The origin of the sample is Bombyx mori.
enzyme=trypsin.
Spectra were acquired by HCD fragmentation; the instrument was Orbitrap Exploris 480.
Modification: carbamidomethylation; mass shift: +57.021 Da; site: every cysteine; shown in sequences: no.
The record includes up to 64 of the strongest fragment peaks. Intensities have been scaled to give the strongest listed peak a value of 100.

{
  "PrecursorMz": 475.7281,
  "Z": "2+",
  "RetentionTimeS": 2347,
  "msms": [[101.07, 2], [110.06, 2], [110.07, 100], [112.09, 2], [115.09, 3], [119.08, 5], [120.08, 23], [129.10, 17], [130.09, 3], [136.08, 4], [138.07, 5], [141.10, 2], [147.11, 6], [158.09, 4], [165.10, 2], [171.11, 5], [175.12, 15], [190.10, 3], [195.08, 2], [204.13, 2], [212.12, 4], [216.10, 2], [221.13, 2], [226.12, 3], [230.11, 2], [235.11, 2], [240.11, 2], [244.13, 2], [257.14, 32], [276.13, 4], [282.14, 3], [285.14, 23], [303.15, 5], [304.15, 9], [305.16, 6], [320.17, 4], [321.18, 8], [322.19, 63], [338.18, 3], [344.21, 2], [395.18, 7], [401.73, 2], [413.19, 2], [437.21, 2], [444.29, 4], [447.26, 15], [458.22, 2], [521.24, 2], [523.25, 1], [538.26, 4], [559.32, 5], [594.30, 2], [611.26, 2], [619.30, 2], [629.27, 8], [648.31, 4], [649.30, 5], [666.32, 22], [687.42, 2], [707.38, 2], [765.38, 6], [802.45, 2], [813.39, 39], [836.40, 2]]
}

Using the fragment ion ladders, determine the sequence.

Neutral mass 949.442 Da (precursor m/z 475.7281, 2+).

y ions, from the C-terminus, starting at water plus a proton (19.018):
y1 175.12: +156.10 = R
y2 322.19: +147.07 = F
y3 437.21: +115.02 = D
y4 538.26: +101.05 = T
y5 666.32: +128.06 = Q
y6 813.39: +147.07 = F
Interval from the last y ion to the full peptide (MH+): 137.06 = H

From a start of one proton (1.007), the b ions read from the N-terminal end:
b2 285.14: +284.13 = possibly F + H
b3 413.19: +128.05 = Q
b5 629.27: +216.08 = possibly D + T, or E + S
Final b -> MH+ less water: 303.17 = possibly F + R

HFQTDFR matches; calculated mass 949.441 Da.

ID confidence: 0.99
Labelled peaks: [(175.12, "y1"), (322.19, "y2"), (437.21, "y3"), (538.26, "y4"), (666.32, "y5"), (813.39, "y6"), (285.14, "b2"), (413.19, "b3"), (629.27, "b5"), (158.09, "y1-17"), (305.16, "y2-17"), (521.24, "y4-17"), (648.31, "y5-18"), (649.30, "y5-17"), (395.18, "b3-18"), (611.26, "b5-18"), (257.14, "a2"), (230.11, "internal QT"), (276.13, "internal FQ"), (101.07, "imm(Q)"), (110.07, "imm(H)"), (112.09, "imm(R-17)"), (120.08, "imm(F)")]